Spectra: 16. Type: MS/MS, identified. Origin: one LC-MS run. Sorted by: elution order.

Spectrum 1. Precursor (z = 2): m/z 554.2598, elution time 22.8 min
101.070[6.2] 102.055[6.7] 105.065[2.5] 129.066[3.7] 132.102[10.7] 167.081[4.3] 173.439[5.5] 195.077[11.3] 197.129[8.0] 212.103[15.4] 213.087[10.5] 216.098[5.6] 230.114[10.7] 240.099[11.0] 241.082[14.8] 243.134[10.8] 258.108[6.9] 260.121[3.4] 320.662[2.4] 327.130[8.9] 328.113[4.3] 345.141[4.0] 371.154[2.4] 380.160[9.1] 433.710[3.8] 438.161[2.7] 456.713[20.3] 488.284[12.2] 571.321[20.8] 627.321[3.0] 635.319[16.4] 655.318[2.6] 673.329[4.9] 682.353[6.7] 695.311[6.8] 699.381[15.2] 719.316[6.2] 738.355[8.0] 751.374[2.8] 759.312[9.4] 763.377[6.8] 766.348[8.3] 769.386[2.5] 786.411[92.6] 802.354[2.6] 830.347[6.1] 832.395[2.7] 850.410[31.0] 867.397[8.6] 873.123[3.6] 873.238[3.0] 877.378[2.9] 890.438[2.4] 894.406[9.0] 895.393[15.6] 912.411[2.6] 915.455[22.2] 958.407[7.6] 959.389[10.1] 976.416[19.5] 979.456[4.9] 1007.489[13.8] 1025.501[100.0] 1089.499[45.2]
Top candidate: QESQM[Oxidation]RAEI
Match probability: 0.99
Monoisotopic mass: 1106.5026 Da
Cleavages seen: 6 of 8
Residues the ladder does not order: R6-E8
Annotated peaks:
132.102 y_1
488.284 y_4
635.319 y_5
763.377 y_6
850.410 y_7
979.456 y_8
258.108 b_2
345.141 b_3
976.416 b_8
243.134 y_2-18
571.321 y_5-64
699.381 y_6-64
786.411 y_7-64
832.395 y_7-18
915.455 y_8-64
240.099 b_2-18
241.082 b_2-17
327.130 b_3-18
328.113 b_3-17
759.312 b_6-17
380.160 b_6-17^2
830.347 b_7-17
958.407 b_8-18
959.389 b_8-17
101.070 a_1
230.114 a_2
102.055 E immonium

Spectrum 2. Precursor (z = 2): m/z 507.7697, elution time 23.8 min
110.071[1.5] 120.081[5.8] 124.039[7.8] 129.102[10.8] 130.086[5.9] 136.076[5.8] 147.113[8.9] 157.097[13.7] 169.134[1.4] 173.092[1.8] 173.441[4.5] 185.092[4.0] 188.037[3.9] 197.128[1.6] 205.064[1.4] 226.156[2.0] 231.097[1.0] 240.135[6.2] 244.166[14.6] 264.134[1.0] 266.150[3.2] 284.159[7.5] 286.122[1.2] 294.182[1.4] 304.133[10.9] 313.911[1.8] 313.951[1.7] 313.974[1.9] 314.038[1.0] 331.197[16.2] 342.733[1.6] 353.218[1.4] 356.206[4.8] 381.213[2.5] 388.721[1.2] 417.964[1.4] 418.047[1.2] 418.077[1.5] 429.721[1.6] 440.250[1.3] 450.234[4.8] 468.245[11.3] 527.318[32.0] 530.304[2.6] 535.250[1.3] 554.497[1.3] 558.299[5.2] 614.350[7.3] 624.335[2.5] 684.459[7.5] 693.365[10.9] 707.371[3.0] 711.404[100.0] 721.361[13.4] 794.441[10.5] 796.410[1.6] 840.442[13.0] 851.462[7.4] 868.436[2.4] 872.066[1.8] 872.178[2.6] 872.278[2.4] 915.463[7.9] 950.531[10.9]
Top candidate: VGM[Oxidation]PSPVSPK
Match probability: 0.99
Monoisotopic mass: 1013.5216 Da
Cleavages seen: 8 of 9
Residues the ladder does not order: P6-V7
Annotated peaks:
147.113 y_1
244.166 y_2
331.197 y_3
527.318 y_5
614.350 y_6
711.404 y_7
356.206 y_7^2
429.721 y_8^2
915.463 y_9
157.097 b_2
304.133 b_3
130.086 y_1-17
226.156 y_2-18
794.441 y_8-64
851.462 y_9-64
240.135 b_3-64
286.122 b_3-18
707.371 b_8-64
129.102 a_2
169.134 PV-28 internal
185.092 PS internal
197.128 PV internal
205.064 GM[Oxidation] internal
266.150 SPV-18 internal
284.159 SPV internal
381.213 PSPV internal
468.245 PSPVS internal

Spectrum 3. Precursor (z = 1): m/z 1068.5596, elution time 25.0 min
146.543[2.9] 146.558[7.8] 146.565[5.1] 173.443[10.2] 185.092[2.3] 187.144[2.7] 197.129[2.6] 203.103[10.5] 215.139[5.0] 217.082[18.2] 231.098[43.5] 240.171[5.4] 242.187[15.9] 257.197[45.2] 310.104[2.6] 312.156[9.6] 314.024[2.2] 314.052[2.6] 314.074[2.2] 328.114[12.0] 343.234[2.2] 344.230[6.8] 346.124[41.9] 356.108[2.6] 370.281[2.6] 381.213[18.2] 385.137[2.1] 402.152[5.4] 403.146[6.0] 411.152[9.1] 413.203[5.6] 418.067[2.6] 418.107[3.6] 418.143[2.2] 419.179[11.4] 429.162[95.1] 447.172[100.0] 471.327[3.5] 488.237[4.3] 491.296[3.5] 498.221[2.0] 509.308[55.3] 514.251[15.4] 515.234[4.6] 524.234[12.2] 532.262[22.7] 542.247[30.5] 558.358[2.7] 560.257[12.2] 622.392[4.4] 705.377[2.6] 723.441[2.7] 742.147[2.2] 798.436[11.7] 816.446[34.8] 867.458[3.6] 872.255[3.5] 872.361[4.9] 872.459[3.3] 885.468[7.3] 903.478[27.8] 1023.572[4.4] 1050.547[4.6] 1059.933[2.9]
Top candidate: TEDTIKKSF
Match probability: 0.99
Monoisotopic mass: 1067.5499 Da
Cleavages seen: 7 of 8
Residues the ladder does not order: T1-E2
Annotated peaks:
381.213 y_3
509.308 y_4
622.392 y_5
723.441 y_6
231.098 b_2
346.124 b_3
447.172 b_4
560.257 b_5
816.446 b_7
903.478 b_8
491.296 y_4-18
429.162 b_4-18
542.247 b_5-18
798.436 b_7-18
885.468 b_8-18
203.103 a_2
419.179 a_4
532.262 a_5
1050.547 precursor-18
187.144 TI-28 internal
197.129 TI-18 internal
215.139 TI internal
217.082 DT internal
242.187 IK internal
257.197 KK internal
343.234 TIK internal
344.230 KKS internal
370.281 IKK internal
471.327 TIKK internal

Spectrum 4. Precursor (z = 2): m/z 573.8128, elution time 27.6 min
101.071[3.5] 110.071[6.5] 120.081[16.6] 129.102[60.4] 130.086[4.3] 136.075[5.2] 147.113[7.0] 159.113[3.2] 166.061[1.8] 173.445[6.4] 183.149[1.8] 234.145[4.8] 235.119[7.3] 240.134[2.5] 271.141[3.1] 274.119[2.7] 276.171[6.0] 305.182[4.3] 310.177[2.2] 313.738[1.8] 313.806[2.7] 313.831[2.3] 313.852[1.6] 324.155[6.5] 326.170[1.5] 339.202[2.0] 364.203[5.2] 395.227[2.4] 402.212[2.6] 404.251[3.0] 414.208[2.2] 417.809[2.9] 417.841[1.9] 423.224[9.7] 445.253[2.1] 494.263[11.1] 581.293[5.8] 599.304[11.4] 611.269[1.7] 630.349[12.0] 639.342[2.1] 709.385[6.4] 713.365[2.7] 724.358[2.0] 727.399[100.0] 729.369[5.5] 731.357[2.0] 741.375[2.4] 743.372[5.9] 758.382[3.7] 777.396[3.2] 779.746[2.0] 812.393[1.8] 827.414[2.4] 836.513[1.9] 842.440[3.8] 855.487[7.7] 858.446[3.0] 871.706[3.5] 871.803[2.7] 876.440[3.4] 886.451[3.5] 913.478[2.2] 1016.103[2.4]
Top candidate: GSFKPPEVASK
Match probability: 0.99
Monoisotopic mass: 1145.6081 Da
Cleavages seen: 7 of 10
Residues the ladder does not order: G1-F3, P6-E7
Annotated peaks:
147.113 y_1
234.145 y_2
305.182 y_3
404.251 y_4
630.349 y_6
727.399 y_7
364.203 y_7^2
855.487 y_8
743.372 b_7
842.440 b_8
913.478 b_9
129.102 y_1-18
130.086 y_1-17
709.385 y_7-18
274.119 b_3-18
402.212 b_4-18
276.171 FK internal
324.155 PPE internal
326.170 PEV internal
423.224 PPEV internal
494.263 PPEVA internal
581.293 PPEVAS internal
120.081 F immonium

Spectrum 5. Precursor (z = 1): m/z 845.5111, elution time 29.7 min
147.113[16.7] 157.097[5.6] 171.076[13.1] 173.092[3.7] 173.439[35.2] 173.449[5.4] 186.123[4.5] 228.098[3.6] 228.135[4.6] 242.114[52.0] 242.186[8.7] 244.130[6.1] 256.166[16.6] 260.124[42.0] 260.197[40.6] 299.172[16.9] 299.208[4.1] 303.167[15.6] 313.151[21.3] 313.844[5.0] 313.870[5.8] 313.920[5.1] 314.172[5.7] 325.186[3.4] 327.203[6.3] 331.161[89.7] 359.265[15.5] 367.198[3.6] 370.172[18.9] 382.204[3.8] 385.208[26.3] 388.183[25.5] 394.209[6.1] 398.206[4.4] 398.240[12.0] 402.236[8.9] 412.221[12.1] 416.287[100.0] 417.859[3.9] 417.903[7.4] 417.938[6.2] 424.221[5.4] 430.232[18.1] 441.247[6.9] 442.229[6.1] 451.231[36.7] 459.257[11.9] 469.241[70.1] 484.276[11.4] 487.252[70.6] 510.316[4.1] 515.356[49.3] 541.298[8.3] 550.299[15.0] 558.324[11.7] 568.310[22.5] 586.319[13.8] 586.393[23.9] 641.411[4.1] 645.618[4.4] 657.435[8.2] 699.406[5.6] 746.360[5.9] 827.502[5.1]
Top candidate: STAAVGVLK
Match probability: 0.99
Monoisotopic mass: 844.5018 Da
Cleavages seen: 7 of 8
Residues the ladder does not order: S1-T2
Annotated peaks:
147.113 y_1
260.197 y_2
359.265 y_3
416.287 y_4
515.356 y_5
586.393 y_6
657.435 y_7
260.124 b_3
331.161 b_4
430.232 b_5
487.252 b_6
586.319 b_7
699.406 b_8
242.186 y_2-18
313.151 b_4-18
412.221 b_5-18
469.241 b_6-18
568.310 b_7-18
303.167 a_4
402.236 a_5
459.257 a_6
558.324 a_7
827.502 precursor-18
157.097 VG internal
173.092 TA internal
228.135 AVG internal
244.130 TAA internal
256.166 VGV internal
299.172 AAVG internal
327.203 AVGV internal

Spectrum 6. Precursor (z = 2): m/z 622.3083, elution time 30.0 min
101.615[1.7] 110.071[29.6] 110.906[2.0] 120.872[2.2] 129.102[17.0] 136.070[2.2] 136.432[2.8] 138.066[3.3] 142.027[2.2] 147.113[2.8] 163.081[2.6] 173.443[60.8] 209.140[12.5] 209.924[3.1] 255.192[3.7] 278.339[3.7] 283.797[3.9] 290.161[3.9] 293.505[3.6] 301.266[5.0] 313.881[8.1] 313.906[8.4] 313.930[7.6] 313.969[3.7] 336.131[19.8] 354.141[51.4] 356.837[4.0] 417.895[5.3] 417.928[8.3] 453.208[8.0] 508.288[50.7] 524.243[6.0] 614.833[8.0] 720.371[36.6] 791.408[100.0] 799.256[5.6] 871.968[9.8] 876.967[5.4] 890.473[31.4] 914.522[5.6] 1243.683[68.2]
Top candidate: SEHVAPDGRIY
Match probability: 0.90
Monoisotopic mass: 1242.5993 Da
Cleavages seen: 4 of 10
Residues the ladder does not order: S1-H3, P6-D7, G8-Y11
Annotated peaks:
508.288 y_4
720.371 y_6
791.408 y_7
890.473 y_8
354.141 b_3
453.208 b_4
524.243 b_5
336.131 b_3-18
110.071 H immonium

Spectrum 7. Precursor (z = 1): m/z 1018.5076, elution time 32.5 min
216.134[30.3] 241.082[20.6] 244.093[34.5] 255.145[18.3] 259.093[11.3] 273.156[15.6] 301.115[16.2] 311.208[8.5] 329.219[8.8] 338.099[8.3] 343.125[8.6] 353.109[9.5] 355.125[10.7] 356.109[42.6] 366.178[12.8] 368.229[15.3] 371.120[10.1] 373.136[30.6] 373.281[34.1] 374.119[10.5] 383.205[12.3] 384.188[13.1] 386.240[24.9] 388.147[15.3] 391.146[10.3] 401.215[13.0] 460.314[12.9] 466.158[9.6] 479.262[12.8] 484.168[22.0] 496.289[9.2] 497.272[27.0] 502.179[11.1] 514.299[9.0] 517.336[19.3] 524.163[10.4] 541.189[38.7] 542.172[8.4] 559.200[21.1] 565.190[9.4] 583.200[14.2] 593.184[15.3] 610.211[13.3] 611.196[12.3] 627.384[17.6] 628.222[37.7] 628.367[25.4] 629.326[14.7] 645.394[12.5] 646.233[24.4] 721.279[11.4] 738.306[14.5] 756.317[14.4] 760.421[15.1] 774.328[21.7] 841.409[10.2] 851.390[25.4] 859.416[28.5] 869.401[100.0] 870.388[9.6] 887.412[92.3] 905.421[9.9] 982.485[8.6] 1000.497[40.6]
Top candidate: EEDQGSKLI
Match probability: 0.99
Monoisotopic mass: 1017.4979 Da
Cleavages seen: 7 of 8
Residues the ladder does not order: none
Annotated peaks:
373.281 y_3
460.314 y_4
517.336 y_5
645.394 y_6
760.421 y_7
259.093 b_2
374.119 b_3
502.179 b_4
559.200 b_5
646.233 b_6
774.328 b_7
887.412 b_8
627.384 y_6-18
628.367 y_6-17
484.168 b_4-18
541.189 b_5-18
542.172 b_5-17
628.222 b_6-18
756.317 b_7-18
869.401 b_8-18
870.388 b_8-17
859.416 a_8
1000.497 precursor-18
216.134 SK internal
244.093 DQ internal
255.145 GSK-18 internal
273.156 GSK internal
301.115 DQG internal
311.208 SKL-18 internal
329.219 SKL internal
355.125 EDQ-18 internal
373.136 EDQ internal
386.240 GSKL internal
388.147 DQGS internal
401.215 QGSK internal

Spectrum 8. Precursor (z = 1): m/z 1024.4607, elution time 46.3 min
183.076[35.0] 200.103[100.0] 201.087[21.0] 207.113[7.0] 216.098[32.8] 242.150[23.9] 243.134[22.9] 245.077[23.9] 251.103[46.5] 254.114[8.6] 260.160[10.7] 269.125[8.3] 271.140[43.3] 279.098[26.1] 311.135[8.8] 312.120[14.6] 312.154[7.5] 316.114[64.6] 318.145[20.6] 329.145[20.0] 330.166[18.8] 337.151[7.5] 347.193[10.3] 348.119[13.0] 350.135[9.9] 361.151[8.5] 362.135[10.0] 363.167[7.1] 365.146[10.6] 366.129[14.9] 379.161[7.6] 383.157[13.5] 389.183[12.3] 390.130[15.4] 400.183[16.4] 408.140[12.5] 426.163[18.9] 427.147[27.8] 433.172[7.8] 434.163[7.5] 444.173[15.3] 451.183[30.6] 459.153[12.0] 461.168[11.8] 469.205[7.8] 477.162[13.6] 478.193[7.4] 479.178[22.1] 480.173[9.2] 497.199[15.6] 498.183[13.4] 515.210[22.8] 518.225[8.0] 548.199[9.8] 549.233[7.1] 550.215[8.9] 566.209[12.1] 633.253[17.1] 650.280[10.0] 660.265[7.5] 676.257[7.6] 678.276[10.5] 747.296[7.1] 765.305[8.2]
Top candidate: AQAEDYSQL
Match probability: 0.99
Monoisotopic mass: 1023.4509 Da
Cleavages seen: 6 of 8
Residues the ladder does not order: A1-Q2, Q8-L9
Annotated peaks:
260.160 y_2
347.193 y_3
200.103 b_2
271.140 b_3
400.183 b_4
515.210 b_5
678.276 b_6
765.305 b_7
242.150 y_2-18
383.157 b_4-17
497.199 b_5-18
498.183 b_5-17
660.265 b_6-18
747.296 b_7-18
650.280 a_6
311.135 QAE-18 internal
316.114 AED internal
329.145 QAE internal
348.119 DYS-18 internal
361.151 YSQ-18 internal
366.129 DYS internal
379.161 YSQ internal
390.130 EDY-18 internal
408.140 EDY internal
444.173 QAED internal
479.178 AEDY internal

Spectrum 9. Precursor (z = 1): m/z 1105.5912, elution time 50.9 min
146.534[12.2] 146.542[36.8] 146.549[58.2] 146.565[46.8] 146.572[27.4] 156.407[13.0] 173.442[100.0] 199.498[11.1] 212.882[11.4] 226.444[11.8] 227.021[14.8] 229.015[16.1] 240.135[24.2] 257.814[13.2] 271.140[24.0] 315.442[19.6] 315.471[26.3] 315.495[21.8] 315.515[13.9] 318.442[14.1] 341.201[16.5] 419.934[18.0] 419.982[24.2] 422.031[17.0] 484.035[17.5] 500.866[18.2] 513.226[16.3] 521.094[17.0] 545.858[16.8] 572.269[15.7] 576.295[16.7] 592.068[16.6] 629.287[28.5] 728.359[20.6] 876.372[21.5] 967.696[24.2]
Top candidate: AEEKNGVVFI
Match probability: 0.90
Monoisotopic mass: 1104.5815 Da
Cleavages seen: 3 of 9
Residues the ladder does not order: A1-N5, V8-I10
Annotated peaks:
572.269 b_5
629.287 b_6
728.359 b_7

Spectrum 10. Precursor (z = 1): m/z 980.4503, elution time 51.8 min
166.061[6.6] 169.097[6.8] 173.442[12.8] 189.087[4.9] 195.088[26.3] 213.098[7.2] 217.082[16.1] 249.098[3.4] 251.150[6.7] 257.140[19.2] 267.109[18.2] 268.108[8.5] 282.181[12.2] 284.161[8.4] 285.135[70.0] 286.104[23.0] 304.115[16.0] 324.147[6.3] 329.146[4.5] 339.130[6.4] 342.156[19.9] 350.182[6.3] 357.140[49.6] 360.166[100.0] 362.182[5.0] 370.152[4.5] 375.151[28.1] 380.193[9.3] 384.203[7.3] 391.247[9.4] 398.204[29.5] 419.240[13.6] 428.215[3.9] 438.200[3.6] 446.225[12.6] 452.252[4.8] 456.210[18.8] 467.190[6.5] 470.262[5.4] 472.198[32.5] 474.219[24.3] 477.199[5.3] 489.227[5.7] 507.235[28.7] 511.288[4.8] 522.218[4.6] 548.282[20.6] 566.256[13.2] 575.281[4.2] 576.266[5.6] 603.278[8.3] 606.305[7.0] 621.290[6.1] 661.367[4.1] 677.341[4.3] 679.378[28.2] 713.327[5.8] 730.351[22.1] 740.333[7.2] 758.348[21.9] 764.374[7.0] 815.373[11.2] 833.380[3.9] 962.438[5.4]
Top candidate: SESAVFHGF
Match probability: 0.99
Monoisotopic mass: 979.4399 Da
Cleavages seen: 7 of 8
Residues the ladder does not order: S1-E2
Annotated peaks:
360.166 y_3
507.235 y_4
606.305 y_5
677.341 y_6
764.374 y_7
217.082 b_2
304.115 b_3
375.151 b_4
474.219 b_5
621.290 b_6
758.348 b_7
815.373 b_8
342.156 y_3-18
489.227 y_4-18
357.140 b_4-18
456.210 b_5-18
603.278 b_6-18
740.333 b_7-18
189.087 a_2
446.225 a_5
730.351 a_7
962.438 precursor-18
384.203 VFH internal
Probably mixed in: STIPALHEI, charge 1, m/z 980.54; its peaks: y_3 398.204, b_5 470.262, y_4 511.288, y_6 679.378

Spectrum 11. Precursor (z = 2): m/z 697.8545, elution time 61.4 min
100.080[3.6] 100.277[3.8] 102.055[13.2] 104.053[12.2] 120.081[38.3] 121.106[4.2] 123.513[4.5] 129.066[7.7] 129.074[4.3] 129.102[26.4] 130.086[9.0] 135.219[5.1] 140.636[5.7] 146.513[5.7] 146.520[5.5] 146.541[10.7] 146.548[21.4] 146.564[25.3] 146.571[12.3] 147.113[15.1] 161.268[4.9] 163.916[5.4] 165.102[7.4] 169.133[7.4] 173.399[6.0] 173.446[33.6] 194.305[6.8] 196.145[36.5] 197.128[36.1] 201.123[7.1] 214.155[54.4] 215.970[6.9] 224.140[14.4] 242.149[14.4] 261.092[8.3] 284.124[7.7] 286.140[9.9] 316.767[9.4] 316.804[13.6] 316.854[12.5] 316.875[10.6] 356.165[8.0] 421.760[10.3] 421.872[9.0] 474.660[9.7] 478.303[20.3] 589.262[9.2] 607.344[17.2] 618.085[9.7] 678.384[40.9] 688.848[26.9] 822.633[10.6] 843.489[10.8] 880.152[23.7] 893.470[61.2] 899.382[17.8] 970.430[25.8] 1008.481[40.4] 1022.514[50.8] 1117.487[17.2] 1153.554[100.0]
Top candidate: QIMESQAEAFLK
Match probability: 0.99
Monoisotopic mass: 1393.6912 Da
Cleavages seen: 8 of 11
Residues the ladder does not order: Q1-I2, A9-L11
Annotated peaks:
147.113 y_1
478.303 y_4
607.344 y_5
678.384 y_6
893.470 y_8
1022.514 y_9
1153.554 y_10
242.149 b_2
589.262 b_5
129.102 y_1-18
130.086 y_1-17
224.140 b_2-18
356.165 b_3-17
970.430 b_9-18
1117.487 b_10-18
214.155 a_2
688.848 precursor-18^2
261.092 ME internal
102.055 E immonium
104.053 M immonium
120.081 F immonium

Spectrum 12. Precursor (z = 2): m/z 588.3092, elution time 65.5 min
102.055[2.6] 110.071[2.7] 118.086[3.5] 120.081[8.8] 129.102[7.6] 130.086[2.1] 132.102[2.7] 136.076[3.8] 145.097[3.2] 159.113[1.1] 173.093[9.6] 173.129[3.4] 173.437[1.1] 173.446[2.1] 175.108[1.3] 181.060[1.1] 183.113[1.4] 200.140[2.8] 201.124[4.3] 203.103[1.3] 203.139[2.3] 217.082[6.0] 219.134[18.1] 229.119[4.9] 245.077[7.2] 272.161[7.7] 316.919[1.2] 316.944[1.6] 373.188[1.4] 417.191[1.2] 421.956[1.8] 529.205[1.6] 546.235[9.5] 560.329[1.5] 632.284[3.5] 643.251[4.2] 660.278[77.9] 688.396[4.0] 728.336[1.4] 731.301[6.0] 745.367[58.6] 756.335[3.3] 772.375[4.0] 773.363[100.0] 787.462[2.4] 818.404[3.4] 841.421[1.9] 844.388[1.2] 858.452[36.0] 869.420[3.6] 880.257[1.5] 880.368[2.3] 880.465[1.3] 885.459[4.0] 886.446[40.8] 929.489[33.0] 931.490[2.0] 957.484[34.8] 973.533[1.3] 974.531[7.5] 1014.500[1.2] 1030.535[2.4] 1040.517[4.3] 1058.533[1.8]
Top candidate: REMENIIATV
Match probability: 0.99
Monoisotopic mass: 1174.6016 Da
Cleavages seen: 7 of 9
Residues the ladder does not order: R1-M3
Annotated peaks:
118.086 y_1
219.134 y_2
417.191 b_3
546.235 b_4
660.278 b_5
773.363 b_6
886.446 b_7
957.484 b_8
1058.533 b_9
201.124 y_2-18
272.161 y_3-18
529.205 b_4-17
643.251 b_5-17
756.335 b_6-17
869.420 b_7-17
1040.517 b_9-18
632.284 a_5
745.367 a_6
858.452 a_7
929.489 a_8
1030.535 a_9
145.097 AT-28 internal
173.093 AT internal
102.055 E immonium

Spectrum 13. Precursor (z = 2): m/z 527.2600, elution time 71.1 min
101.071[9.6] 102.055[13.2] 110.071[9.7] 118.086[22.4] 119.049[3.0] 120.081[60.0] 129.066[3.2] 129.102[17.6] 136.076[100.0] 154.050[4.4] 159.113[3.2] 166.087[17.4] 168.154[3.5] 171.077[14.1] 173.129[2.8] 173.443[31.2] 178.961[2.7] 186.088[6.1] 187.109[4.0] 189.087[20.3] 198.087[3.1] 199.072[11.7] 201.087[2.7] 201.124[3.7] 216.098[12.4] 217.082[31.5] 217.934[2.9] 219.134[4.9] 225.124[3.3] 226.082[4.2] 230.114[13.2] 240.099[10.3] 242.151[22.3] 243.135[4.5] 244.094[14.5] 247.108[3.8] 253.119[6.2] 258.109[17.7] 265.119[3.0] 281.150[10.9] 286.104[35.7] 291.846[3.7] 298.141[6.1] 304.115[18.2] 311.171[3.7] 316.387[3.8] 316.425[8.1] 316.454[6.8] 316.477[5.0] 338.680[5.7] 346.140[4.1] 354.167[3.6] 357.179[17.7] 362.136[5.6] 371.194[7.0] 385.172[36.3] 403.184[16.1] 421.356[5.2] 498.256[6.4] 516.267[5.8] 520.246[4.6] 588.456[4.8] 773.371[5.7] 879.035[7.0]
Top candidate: SESVIQEYV
Match probability: 0.99
Monoisotopic mass: 1052.5026 Da
Cleavages seen: 6 of 8
Residues the ladder does not order: S1-E2, Q6-E7
Annotated peaks:
118.086 y_1
281.150 y_2
217.082 b_2
304.115 b_3
403.184 b_4
516.267 b_5
773.371 b_7
520.246 y_4-18
199.072 b_2-18
286.104 b_3-18
385.172 b_4-18
498.256 b_5-18
189.087 a_2
159.113 SV-28 internal
187.109 SV internal
230.114 QE-28 internal
240.099 QE-18 internal
242.151 IQ internal
258.109 QE internal
371.194 IQE internal
101.071 Q immonium
102.055 E immonium
136.076 Y immonium

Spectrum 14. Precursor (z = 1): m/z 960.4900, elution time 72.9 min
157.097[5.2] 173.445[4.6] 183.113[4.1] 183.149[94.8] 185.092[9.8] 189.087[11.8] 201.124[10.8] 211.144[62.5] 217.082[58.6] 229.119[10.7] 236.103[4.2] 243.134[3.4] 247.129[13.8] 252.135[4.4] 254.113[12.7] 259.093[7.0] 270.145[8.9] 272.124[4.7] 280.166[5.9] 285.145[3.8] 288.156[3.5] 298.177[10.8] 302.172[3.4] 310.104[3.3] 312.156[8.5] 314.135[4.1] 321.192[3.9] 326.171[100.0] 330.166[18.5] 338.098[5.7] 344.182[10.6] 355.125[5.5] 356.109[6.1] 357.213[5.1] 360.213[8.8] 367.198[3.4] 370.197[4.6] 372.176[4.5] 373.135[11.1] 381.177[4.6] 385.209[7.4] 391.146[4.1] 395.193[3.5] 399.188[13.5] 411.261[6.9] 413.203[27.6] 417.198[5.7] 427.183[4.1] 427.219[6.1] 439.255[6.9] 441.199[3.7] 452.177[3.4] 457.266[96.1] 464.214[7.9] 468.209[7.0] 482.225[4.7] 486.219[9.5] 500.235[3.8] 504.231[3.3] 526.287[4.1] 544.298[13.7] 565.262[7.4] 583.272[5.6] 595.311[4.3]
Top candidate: SEISSPIDI
Match probability: 0.99
Monoisotopic mass: 959.4811 Da
Cleavages seen: 6 of 8
Residues the ladder does not order: S1-E2, D8-I9
Annotated peaks:
247.129 y_2
360.213 y_3
457.266 y_4
544.298 y_5
217.082 b_2
330.166 b_3
417.198 b_4
504.231 b_5
229.119 y_2-18
439.255 y_4-18
526.287 y_5-18
399.188 b_4-18
486.219 b_5-18
583.272 b_6-18
189.087 a_2
302.172 a_3
254.113 SSP-18 internal
270.145 ISS-18 internal
272.124 SSP internal
280.166 SPI-18 internal
288.156 ISS internal
298.177 SPI internal
326.171 PID internal
385.209 ISSP internal
413.203 SPID internal

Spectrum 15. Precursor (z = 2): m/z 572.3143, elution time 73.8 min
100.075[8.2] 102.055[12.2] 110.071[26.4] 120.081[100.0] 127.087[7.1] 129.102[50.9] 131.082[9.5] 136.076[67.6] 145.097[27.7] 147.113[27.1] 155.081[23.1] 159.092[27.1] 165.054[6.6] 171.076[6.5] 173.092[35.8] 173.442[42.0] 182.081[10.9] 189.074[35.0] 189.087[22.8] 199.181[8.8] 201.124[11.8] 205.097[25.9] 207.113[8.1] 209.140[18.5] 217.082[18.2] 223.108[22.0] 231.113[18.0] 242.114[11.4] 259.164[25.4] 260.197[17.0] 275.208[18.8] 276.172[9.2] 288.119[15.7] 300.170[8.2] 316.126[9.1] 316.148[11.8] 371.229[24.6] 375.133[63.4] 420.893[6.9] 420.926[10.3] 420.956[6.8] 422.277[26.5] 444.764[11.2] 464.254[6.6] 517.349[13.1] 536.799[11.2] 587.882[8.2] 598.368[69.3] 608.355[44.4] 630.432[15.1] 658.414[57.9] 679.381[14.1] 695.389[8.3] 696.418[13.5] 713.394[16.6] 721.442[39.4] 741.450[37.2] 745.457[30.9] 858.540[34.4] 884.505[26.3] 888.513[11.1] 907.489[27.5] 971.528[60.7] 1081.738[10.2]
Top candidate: ATSYLWFKK
Match probability: 0.99
Monoisotopic mass: 1142.6124 Da
Cleavages seen: 8 of 8
Residues the ladder does not order: none
Annotated peaks:
147.113 y_1
275.208 y_2
422.277 y_3
608.355 y_4
721.442 y_5
884.505 y_6
971.528 y_7
536.799 y_8^2
173.092 b_2
129.102 y_1-18
155.081 b_2-18
242.114 b_3-18
145.097 a_2
120.081 F immonium
136.076 Y immonium
159.092 W immonium

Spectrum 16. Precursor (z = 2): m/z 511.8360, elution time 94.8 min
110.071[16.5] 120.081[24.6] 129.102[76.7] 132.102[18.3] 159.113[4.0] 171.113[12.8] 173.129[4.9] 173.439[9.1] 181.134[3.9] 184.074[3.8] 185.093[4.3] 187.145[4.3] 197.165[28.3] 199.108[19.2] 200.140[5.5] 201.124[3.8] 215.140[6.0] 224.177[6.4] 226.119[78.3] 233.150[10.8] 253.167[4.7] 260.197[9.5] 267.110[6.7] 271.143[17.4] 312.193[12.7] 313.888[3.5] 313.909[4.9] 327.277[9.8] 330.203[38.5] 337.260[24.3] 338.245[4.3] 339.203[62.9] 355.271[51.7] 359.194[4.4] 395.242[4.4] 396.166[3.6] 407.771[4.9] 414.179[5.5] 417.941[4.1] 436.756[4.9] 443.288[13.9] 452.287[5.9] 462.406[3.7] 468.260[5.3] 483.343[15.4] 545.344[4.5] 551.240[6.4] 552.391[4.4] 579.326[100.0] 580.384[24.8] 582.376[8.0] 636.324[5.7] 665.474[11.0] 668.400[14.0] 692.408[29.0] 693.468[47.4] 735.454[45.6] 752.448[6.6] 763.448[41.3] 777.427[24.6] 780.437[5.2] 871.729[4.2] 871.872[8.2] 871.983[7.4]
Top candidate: KLIPQLPTL
Match probability: 0.99
Monoisotopic mass: 1021.6536 Da
Cleavages seen: 5 of 8
Residues the ladder does not order: K1-I3, P4-Q5
Annotated peaks:
132.102 y_1
233.150 y_2
330.203 y_3
443.288 y_4
668.400 y_6
355.271 b_3
580.384 b_5
693.468 b_6
215.140 y_2-18
312.193 y_3-18
224.177 b_2-18
337.260 b_3-18
338.245 b_3-17
327.277 a_3
552.391 a_5
665.474 a_6
339.203 IPQ internal
452.287 LIPQ internal

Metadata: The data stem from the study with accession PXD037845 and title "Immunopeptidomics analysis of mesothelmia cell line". The sample was prepared from Homo sapiens. HLA class I immunopeptidome of a patient-derived epithelioid mesothelioma cell line, explored to find candidate tumor antigens (cancer testis antigens, endogenous retrovirus-derived and modified peptides) for vaccines. HLA-I peptides were immunoprecipitated from one cell line and fractionated into 10 pooled RP-HPLC fractions, each analysed by LC-MS/MS. These are peptides measured without any protease digest. Data were collected on Orbitrap Fusion.